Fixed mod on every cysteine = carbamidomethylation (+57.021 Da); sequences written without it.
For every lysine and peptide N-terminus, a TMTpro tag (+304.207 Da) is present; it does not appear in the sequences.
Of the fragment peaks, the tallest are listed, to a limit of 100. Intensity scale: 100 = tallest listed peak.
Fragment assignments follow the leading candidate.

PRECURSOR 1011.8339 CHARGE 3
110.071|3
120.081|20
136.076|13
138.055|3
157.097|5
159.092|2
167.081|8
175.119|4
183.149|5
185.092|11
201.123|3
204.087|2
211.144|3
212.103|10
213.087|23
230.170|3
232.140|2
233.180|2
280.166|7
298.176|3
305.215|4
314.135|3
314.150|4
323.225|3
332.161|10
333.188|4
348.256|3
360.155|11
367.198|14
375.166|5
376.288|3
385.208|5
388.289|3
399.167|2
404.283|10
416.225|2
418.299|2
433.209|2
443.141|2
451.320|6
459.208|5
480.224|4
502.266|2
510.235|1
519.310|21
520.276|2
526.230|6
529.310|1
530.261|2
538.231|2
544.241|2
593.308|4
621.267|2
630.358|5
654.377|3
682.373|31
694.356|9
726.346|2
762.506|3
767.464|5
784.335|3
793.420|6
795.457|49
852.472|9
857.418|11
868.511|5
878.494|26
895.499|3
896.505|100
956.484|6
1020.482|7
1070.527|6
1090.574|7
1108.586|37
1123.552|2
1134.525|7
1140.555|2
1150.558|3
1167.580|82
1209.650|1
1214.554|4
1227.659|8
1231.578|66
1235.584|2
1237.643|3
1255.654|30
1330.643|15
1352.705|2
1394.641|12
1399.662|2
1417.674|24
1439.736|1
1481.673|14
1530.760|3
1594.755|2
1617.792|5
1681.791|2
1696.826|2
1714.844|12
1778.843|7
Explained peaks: 175.119 -> y1 +R, 232.140 -> y2 +G, 333.188 -> y3 +T, 480.224 -> y4 +M[Oxidation], 593.308 -> y5 +L, 694.356 -> y6 +T, 857.418 -> y7 +Y, 1020.482 -> y8 +Y, 1134.525 -> y9 +N, 1231.578 -> y10 +P, 1394.641 -> y11 +Y, 1481.673 -> y12 +S, 1594.755 -> y13 +L, 1681.791 -> y14 +S, 1778.843 -> y15 +P, 404.283 -> b1 +V, 519.310 -> b2 +D, 682.373 -> b3 +Y, 795.457 -> b4 +L, 896.505 -> b5 +T, 1108.586 -> b7 +PD, 1255.654 -> b8 +F, 1352.705 -> b9 +P, 1439.736 -> b10 +S, 416.225 -> y4-CH4SO, 529.310 -> y5-CH4SO, 630.358 -> y6-CH4SO, 793.420 -> y7-CH4SO, 956.484 -> y8-CH4SO, 1070.527 -> y9-CH4SO, 1167.580 -> y10-CH4SO, 1214.554 -> y10-NH3, 1330.643 -> y11-CH4SO, 1417.674 -> y12-CH4SO, 1530.760 -> y13-CH4SO, 1617.792 -> y14-CH4SO, 1714.844 -> y15-CH4SO, 878.494 -> b5-H2O, 1090.574 -> b7-H2O, 1237.643 -> b8-H2O, 376.288 -> a1, 654.377 -> a3, 767.464 -> a4, 868.511 -> a5, 1227.659 -> a8, 157.097 -> int(PS-CO), 167.081 -> int(PS-H2O), 185.092 -> int(PS), 201.123 -> int(SL), 212.103 -> int(PN), 213.087 -> int(PD), 280.166 -> int(PSL-H2O), 298.176 -> int(PSL), 314.135 -> int(TPD), 314.150 -> int(FPS-H2O), 332.161 -> int(FPS), 360.155 -> int(PDF), 375.166 -> int(YPN), 385.208 -> int(PSLS), 538.231 -> int(YPNY), 544.241 -> int(PDFPS), 120.081 -> imm(F), 136.076 -> imm(Y), 305.215 -> whole tag
Interpretation: VDYLTPDFPSLSYPNYYTLM[Oxidation]TGR 99%
Modifications: oxidation on M20
Formula: C134[13C]7H206N28[15N]2O42S
Monoisotopic mass: 3032.4802 Da
Precursor mass error: -0.1 ppm
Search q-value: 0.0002
Species: Rattus norvegicus
Observed mass: 3032.480 Da

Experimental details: The sample analysed here came from Rattus norvegicus. Experimental condition: material: hippocampus; time: young adult (8 weeks old at start); tmt mix: ethanol gavage and water gavage rats; fraction: 8. enzyme=trypsin. Which instrument? Q Exactive HF.